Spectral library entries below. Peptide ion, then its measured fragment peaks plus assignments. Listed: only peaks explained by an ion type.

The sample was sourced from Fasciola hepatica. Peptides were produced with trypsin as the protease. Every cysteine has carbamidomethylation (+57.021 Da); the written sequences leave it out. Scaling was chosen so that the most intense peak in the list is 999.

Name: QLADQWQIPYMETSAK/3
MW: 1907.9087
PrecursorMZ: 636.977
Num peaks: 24
159.093 80 imm W
242.153 36 b2
313.182 47 b3
411.181 56 b4-17
428.216 53 b4
463.720 467 y8^2+
520.266 71 y9^2+
538.263 44 b5-18
631.308 35 prec-17^3+
666.323 182 y6
724.340 53 b6-18
725.326 115 b6-17
741.348 58 y12^2+
742.353 88 b6
829.361 64 y7
842.424 38 a7
853.387 138 b7-17
870.410 292 b7
908.401 38 y8-18
926.438 999 y8
965.472 135 b8-18
983.498 73 b8
1039.531 124 y9
1167.584 36 y10
Certainty: 0.99